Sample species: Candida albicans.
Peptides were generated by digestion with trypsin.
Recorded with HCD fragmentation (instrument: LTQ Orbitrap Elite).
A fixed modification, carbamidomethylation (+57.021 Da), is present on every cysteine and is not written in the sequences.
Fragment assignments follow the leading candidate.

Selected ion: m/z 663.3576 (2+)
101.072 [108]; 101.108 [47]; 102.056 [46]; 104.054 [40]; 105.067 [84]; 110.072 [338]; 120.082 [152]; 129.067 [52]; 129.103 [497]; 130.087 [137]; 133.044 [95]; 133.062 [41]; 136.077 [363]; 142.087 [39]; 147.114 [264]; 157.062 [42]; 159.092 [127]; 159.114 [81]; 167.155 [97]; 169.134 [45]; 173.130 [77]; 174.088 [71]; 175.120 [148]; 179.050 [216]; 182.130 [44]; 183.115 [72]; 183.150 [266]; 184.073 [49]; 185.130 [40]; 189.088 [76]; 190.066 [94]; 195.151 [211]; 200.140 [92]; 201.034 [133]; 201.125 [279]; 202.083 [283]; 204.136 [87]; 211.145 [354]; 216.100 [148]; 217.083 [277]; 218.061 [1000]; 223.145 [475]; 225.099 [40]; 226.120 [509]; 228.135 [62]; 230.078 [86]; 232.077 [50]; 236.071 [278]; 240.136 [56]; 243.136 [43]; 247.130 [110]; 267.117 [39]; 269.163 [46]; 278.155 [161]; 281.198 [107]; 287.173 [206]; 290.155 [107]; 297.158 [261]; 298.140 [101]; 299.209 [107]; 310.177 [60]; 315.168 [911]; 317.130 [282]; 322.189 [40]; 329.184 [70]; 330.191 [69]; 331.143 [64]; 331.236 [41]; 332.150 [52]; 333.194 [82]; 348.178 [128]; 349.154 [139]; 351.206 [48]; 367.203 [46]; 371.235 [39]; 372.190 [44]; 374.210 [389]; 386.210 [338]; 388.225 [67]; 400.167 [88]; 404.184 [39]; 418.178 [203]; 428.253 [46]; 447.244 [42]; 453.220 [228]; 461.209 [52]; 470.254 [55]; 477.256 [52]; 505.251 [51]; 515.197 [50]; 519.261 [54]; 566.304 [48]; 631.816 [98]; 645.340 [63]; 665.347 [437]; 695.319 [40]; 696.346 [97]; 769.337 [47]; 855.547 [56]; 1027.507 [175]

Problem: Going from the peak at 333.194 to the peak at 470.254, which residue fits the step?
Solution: They sit 137.060 apart, and that matches histidine (H) (residue mass 137.059).

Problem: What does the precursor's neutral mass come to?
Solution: The value is 1324.701 Da, the product of (m/z − 1.00728) and 2.

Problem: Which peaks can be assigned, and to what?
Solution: 101.108 [a(1)] | 102.056 [imm. E] | 110.072 [imm. H] | 120.082 [imm. F] | 129.103 [y(1)-H2O] | 130.087 [y(1)-NH3] | 147.114 [y(1)] | 159.092 [imm. W] | 182.130 [b(2)-H2O] | 183.115 [b(2)-NH3] | 200.140 [b(2)] | 281.198 [b(3)-H2O] | 299.209 [b(3)] | 333.194 [y(2)] | 470.254 [y(3)] | 505.251 [y(8)-H2O++] | 696.346 [y(5)] | 1027.507 [y(8)]

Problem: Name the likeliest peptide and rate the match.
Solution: KAVPSFPEHWK
Match probability: 0.99
Close rivals: nothing close